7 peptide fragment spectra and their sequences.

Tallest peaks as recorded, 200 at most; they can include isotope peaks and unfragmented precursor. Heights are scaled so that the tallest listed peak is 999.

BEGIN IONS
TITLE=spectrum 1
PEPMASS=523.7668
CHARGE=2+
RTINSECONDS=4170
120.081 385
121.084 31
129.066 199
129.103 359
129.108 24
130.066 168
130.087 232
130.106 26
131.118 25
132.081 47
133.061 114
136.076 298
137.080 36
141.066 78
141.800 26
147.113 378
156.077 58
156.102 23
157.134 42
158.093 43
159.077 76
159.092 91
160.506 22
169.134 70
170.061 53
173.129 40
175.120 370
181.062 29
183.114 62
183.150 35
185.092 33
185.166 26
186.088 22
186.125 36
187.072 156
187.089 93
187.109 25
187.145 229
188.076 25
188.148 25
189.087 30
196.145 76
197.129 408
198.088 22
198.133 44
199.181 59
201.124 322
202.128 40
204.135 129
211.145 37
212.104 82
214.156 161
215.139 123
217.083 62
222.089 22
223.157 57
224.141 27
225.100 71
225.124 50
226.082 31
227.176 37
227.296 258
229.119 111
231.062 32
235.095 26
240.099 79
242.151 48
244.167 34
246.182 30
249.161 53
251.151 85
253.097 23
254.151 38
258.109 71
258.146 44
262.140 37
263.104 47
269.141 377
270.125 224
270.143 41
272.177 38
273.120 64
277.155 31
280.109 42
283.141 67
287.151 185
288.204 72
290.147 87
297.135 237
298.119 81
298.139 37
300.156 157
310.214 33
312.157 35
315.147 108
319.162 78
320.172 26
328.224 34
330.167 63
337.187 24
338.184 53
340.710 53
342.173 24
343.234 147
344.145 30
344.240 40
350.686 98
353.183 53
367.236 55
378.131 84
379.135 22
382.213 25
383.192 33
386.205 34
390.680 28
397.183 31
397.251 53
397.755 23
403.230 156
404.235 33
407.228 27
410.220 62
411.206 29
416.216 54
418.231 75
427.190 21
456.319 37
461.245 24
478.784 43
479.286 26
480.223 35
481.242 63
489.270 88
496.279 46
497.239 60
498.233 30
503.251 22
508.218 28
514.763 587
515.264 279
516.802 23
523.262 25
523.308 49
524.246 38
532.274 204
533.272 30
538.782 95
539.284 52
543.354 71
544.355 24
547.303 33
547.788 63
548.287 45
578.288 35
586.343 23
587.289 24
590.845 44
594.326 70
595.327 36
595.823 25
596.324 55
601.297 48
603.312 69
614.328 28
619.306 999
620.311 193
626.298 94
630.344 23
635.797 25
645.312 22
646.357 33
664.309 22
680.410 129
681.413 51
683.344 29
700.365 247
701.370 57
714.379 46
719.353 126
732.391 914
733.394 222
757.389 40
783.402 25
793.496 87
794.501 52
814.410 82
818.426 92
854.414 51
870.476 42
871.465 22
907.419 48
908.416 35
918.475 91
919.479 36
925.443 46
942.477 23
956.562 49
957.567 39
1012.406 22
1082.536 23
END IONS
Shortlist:
#1 QWLSEIDR (confidence 99%)
Precursor neutral mass: 1045.519 Da
What each peak is: 158.093 [y1-17], 159.092 [imm(W)], 175.120 [y1], 273.120 [y2-17], 287.151 [a2], 290.147 [y2], 297.135 [b2-18], 298.119 [b2-17], 298.139 [b2-18 isotope], 312.157 [internal-LSE-18], 315.147 [b2], 330.167 [internal-LSE], 386.205 [y3-17], 403.230 [y3], 404.235 [y3 isotope], 410.220 [b3-18], 411.206 [b3-17], 498.233 [b4-17], 514.763 [precursor-18(2+)], 515.264 [precursor-18(2+) isotope], 532.274 [y4], 601.297 [y5-18], 619.306 [y5], 620.311 [y5 isotope], 626.298 [b5-18], 714.379 [y6-18], 732.391 [y6], 733.394 [y6 isotope], 757.389 [b6], 854.414 [b7-18], 918.475 [y7], 919.479 [y7 isotope]

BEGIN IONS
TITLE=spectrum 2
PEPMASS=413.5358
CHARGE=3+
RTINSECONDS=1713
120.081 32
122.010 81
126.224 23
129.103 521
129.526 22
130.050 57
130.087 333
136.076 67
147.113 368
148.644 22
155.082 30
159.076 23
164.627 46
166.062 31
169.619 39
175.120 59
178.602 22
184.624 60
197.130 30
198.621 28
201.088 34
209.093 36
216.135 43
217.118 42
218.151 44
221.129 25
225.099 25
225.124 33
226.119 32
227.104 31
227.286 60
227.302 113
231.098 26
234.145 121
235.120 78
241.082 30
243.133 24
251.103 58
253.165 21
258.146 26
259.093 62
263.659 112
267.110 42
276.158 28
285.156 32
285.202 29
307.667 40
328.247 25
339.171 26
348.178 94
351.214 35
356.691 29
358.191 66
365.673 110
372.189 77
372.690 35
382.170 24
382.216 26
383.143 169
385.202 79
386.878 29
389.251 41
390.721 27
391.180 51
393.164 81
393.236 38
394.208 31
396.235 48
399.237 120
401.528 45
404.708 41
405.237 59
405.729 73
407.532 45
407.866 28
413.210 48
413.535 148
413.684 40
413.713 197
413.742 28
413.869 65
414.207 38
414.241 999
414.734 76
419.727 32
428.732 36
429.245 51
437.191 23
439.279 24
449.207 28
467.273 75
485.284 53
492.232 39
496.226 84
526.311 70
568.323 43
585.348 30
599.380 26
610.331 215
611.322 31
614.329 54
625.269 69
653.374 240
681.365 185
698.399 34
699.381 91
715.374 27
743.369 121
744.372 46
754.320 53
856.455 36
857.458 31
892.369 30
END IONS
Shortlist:
#1 RKAEEELC(mmts)SK (confidence 90%)
Precursor neutral mass: 1237.586 Da
What each peak is: 129.103 [y1-18], 130.087 [y1-17], 147.113 [y1], 169.619 [b3-18(2+)], 216.135 [y2-18], 217.118 [y2-17], 234.145 [y2], 285.202 [b2], 307.667 [b5(2+)], 328.247 [a3], 372.189 [b6(2+)], 372.690 [b6(2+) isotope], 383.143 [y3], 407.532 [precursor-18(3+)], 407.866 [precursor-18(3+) isotope], 413.535 [precursor(3+)], 419.727 [b7-18(2+)], 428.732 [b7(2+)], 467.273 [b4-18], 485.284 [b4], 496.226 [y4], 614.329 [b5], 625.269 [y5], 715.374 [a6], 743.369 [b6], 744.372 [b6 isotope], 754.320 [y6], 856.455 [b7], 857.458 [b7 isotope]

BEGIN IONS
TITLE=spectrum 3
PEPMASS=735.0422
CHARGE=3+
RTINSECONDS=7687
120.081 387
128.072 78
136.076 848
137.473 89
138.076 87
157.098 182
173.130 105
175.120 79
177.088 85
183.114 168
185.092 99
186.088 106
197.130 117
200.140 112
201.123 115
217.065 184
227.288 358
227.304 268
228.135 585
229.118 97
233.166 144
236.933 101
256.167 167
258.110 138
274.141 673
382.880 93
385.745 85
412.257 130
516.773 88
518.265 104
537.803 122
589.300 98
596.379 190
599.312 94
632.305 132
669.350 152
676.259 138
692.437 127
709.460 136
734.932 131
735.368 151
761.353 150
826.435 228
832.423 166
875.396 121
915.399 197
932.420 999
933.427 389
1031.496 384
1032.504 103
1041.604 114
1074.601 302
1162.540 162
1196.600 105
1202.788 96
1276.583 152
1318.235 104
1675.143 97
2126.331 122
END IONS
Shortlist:
#1 LNLAALIFANMVGNENTQNR (confidence 90%)
Precursor neutral mass: 2202.105 Da
What each peak is: 120.081 [imm(F)], 157.098 [internal-VG], 175.120 [y1], 186.088 [internal-AN], 200.140 [a2], 228.135 [b2], 256.167 [internal-LAA], 412.257 [b4], 518.265 [y4], 596.379 [b6], 632.305 [y5], 692.437 [b7-17], 709.460 [b7], 761.353 [y6], 875.396 [y7], 915.399 [y8-17], 932.420 [y8], 933.427 [y8 isotope], 1031.496 [y9], 1032.504 [y9 isotope], 1041.604 [b10], 1162.540 [y10], 1276.583 [y11]

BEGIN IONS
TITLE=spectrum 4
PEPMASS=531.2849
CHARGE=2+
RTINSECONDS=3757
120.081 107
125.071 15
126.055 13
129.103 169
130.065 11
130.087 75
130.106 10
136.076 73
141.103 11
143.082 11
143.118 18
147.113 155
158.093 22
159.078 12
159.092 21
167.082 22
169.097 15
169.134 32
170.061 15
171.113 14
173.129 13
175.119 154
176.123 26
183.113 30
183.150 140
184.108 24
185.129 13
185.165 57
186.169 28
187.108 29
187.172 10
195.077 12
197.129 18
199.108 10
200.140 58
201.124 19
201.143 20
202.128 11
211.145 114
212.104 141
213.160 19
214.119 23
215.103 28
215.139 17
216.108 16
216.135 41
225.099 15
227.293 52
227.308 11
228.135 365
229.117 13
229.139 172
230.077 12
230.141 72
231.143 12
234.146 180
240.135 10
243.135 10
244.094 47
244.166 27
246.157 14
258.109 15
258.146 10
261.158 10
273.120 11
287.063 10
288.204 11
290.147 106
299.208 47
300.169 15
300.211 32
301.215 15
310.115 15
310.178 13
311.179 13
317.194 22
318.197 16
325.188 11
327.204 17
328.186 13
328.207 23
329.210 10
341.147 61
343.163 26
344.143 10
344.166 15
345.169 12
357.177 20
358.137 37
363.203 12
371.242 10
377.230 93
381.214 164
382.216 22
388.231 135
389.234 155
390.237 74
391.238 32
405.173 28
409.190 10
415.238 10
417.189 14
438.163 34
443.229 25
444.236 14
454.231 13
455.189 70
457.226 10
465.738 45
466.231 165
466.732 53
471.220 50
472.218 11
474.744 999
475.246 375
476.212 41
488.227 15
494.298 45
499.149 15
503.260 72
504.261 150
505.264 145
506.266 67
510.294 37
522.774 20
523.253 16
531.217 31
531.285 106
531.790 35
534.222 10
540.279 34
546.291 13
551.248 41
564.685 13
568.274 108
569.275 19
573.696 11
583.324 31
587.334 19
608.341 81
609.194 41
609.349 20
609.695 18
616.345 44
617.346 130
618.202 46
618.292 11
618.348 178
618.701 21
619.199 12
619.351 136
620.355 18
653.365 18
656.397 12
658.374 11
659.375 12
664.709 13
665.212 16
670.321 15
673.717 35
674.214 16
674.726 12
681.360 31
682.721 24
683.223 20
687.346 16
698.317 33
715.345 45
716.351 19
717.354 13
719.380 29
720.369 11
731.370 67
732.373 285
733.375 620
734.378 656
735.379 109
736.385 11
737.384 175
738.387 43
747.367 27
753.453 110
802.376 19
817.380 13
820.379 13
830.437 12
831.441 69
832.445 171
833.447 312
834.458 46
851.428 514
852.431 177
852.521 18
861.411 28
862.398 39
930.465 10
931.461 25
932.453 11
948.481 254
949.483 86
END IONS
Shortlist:
#1 LPNENIFSK (confidence 99%)
Precursor neutral mass: 1060.555 Da
What each peak is: 120.081 [imm(F)], 129.103 [y1-18], 130.087 [y1-17], 130.106 [y1-18 isotope], 147.113 [y1], 183.150 [a2], 211.145 [b2], 216.135 [y2-18], 234.146 [y2], 325.188 [b3], 341.147 [internal-PNE], 357.177 [internal-ENI], 358.137 [internal-NEN], 363.203 [y3-18], 381.214 [y3], 382.216 [y3 isotope], 454.231 [b4], 455.189 [internal-PNEN], 465.738 [y8-18(2+)], 466.231 [y8-17(2+)], 466.732 [y8-17(2+) isotope], 471.220 [internal-NENI], 474.744 [y8(2+)], 475.246 [y8(2+) isotope], 494.298 [y4], 522.774 [precursor-17(2+)], 531.285 [precursor(2+)], 531.790 [precursor(2+) isotope], 540.279 [a5], 551.248 [b5-17], 568.274 [b5], 569.275 [b5 isotope], 608.341 [y5], 609.349 [y5 isotope], 653.365 [a6], 681.360 [b6], 715.345 [internal-PNENIF], 716.351 [internal-PNENIF isotope], 717.354 [internal-PNENIF 2nd isotope], 719.380 [y6-18], 737.384 [y6], 738.387 [y6 isotope], 851.428 [y7], 852.431 [y7 isotope], 930.465 [y8-18], 931.461 [y8-17], 948.481 [y8], 949.483 [y8 isotope]

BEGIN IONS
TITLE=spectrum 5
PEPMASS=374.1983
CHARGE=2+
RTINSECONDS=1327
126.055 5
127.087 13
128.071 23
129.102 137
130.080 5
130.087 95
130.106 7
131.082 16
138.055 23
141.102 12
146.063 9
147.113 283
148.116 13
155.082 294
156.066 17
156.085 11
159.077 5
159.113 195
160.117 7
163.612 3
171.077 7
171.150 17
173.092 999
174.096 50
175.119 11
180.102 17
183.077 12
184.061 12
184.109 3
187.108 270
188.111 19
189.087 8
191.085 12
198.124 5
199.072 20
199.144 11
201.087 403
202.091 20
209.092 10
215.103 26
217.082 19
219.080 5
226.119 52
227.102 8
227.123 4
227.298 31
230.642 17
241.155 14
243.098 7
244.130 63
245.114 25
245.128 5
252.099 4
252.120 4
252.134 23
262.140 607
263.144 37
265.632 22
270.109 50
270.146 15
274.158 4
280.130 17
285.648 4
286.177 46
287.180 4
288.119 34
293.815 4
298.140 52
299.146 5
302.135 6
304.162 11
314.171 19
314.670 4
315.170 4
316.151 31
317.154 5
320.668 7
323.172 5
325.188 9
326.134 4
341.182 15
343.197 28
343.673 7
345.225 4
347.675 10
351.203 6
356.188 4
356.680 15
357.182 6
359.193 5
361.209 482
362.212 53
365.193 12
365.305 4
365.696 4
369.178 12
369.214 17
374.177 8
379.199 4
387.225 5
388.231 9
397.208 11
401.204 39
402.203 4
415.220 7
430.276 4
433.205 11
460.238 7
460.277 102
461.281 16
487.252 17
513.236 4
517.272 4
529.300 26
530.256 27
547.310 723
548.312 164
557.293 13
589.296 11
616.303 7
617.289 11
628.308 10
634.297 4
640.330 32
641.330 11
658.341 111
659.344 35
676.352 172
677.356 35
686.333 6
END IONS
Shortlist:
#1 AESVVDK (confidence 99%)
Precursor neutral mass: 746.382 Da
What each peak is: 129.102 [y1-18], 130.087 [y1-17], 130.106 [y1-18 isotope], 147.113 [y1], 148.116 [y1 isotope], 159.113 [internal-SV-28], 160.117 [internal-SV-28 isotope], 171.150 [internal-VV-28], 173.092 [a2], 174.096 [a2 isotope], 183.077 [b2-18], 187.108 [internal-SV], 188.111 [internal-SV isotope], 189.087 [internal-ES-28], 199.072 [internal-ES-18], 199.144 [internal-VV], 201.087 [b2], 202.091 [b2 isotope], 215.103 [internal-VD], 217.082 [internal-ES], 230.642 [y4(2+)], 244.130 [y2-18], 245.114 [y2-17], 262.140 [y2], 263.144 [y2 isotope], 270.109 [b3-18], 274.158 [y5(2+)], 286.177 [internal-SVV], 287.180 [internal-SVV isotope], 288.119 [b3], 298.140 [internal-ESV-18], 299.146 [internal-ESV-18 isotope], 314.171 [internal-VVD], 316.151 [internal-ESV], 317.154 [internal-ESV isotope], 343.197 [y3-18], 361.209 [y3], 362.212 [y3 isotope], 365.193 [precursor-18(2+)], 365.696 [precursor-18(2+) isotope], 369.178 [b4-18], 401.204 [internal-SVVD], 402.203 [internal-SVVD isotope], 415.220 [internal-ESVV], 460.277 [y4], 461.281 [y4 isotope], 529.300 [y5-18], 547.310 [y5], 548.312 [y5 isotope], 658.341 [y6-18], 659.344 [y6-18 isotope], 676.352 [y6], 677.356 [y6 isotope]

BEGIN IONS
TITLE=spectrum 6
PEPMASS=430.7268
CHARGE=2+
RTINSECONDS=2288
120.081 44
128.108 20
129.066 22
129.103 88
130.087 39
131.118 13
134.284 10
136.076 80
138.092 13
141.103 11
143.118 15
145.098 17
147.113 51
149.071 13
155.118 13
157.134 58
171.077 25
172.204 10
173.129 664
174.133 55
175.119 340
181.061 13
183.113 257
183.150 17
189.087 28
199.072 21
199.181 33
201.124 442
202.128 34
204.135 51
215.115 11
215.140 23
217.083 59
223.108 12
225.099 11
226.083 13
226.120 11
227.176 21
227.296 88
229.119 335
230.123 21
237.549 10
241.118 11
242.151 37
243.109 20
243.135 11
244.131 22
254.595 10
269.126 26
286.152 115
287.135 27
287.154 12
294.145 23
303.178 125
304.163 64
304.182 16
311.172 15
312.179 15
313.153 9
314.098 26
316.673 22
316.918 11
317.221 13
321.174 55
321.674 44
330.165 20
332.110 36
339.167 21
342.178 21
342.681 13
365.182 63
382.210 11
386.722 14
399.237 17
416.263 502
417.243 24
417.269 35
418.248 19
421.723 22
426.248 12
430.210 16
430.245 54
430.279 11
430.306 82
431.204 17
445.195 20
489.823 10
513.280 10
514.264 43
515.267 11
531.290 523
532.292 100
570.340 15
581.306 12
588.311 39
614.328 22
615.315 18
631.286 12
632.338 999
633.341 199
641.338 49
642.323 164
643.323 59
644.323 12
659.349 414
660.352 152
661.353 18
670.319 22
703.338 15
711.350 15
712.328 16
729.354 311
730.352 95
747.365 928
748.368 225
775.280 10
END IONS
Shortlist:
#1 LDTDIQR (confidence 99%)
Precursor neutral mass: 859.439 Da
What each peak is: 175.119 [y1], 189.087 [internal-DT-28], 199.072 [internal-DT-18], 201.124 [a2], 202.128 [a2 isotope], 217.083 [internal-DT], 229.119 [b2], 230.123 [b2 isotope], 242.151 [internal-IQ], 286.152 [y2-17], 287.154 [y2-17 isotope], 303.178 [y2], 304.182 [y2 isotope], 314.098 [internal-DTD-18], 316.673 [y5(2+)], 330.165 [b3], 332.110 [internal-DTD], 365.182 [y6-18(2+)], 399.237 [y3-17], 416.263 [y3], 417.269 [y3 isotope], 421.723 [precursor-18(2+)], 445.195 [b4], 513.280 [y4-18], 514.264 [y4-17], 515.267 [y4-17 isotope], 531.290 [y4], 532.292 [y4 isotope], 614.328 [y5-18], 615.315 [y5-17], 632.338 [y5], 633.341 [y5 isotope], 729.354 [y6-18], 730.352 [y6-18 isotope], 747.365 [y6], 748.368 [y6 isotope]

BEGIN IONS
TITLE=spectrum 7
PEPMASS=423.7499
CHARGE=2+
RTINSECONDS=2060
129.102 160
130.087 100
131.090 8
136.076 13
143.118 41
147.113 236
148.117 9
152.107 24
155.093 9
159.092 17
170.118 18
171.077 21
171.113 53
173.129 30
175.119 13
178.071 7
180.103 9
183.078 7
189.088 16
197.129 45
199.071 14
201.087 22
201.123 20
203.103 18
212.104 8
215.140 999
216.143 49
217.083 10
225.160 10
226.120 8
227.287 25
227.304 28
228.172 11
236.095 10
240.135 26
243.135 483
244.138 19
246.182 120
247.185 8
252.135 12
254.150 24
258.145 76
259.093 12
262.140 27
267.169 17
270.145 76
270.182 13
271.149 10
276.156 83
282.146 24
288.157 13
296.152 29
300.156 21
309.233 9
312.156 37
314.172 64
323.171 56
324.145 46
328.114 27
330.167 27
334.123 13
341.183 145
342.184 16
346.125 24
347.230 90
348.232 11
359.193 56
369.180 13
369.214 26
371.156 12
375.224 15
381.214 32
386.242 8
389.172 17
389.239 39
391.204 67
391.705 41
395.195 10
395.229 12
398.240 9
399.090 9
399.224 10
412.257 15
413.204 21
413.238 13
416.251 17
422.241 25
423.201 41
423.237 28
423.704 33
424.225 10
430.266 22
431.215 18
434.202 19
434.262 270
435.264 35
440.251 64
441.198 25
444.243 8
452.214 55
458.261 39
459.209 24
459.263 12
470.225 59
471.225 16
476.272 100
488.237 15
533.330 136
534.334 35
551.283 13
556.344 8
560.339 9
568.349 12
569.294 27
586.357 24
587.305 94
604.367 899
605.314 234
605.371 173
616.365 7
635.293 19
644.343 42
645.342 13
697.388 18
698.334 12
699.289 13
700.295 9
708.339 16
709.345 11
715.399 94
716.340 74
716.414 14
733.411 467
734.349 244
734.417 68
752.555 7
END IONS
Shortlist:
#1 LEAVSTVK (confidence 98%)
Precursor neutral mass: 845.485 Da
What each peak is: 129.102 [y1-18], 130.087 [y1-17], 131.090 [y1-17 isotope], 143.118 [internal-AV-28], 147.113 [y1], 148.117 [y1 isotope], 171.077 [internal-ST-18], 171.113 [internal-AV], 173.129 [internal-TV-28], 183.078 [internal-EA-18], 189.088 [internal-ST], 201.087 [internal-EA], 201.123 [internal-TV], 215.140 [a2], 216.143 [a2 isotope], 228.172 [y2-18], 240.135 [internal-AVS-18], 243.135 [b2], 244.138 [b2 isotope], 246.182 [y2], 247.185 [y2 isotope], 258.145 [internal-AVS], 267.169 [y5(2+)], 270.145 [internal-VST-18], 271.149 [internal-VST-18 isotope], 282.146 [internal-EAV-18], 288.157 [internal-VST], 300.156 [internal-EAV], 314.172 [b3], 347.230 [y3], 348.232 [y3 isotope], 359.193 [internal-AVST], 395.229 [b4-18], 413.238 [b4], 416.251 [y4-18], 434.262 [y4], 435.264 [y4 isotope], 533.330 [y5], 534.334 [y5 isotope], 586.357 [y6-18], 604.367 [y6], 605.371 [y6 isotope], 715.399 [y7-18], 733.411 [y7], 734.417 [y7 isotope]

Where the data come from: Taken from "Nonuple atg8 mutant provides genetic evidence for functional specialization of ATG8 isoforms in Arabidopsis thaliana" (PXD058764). The specimen is from Arabidopsis thaliana. Seedlings in ½ MS or nitrogen-free ½ MS overnight, 50 µM biotin 1 h; streptavidin pull-down, on-bead trypsin digestion; nanoLC C18 120 min gradient, Orbitrap Exploris 480 DDA with FAIMS (CV −45/−60/−75 V). Sample conditions: strain: Col-0; material: seedlings, 7-day-old; extract: streptavidin pull-down of biotinylated proteins, on-bead trypsin digest. The digest was prepared with trypsin. Instrument: Orbitrap Exploris 480 (fragmentation by HCD).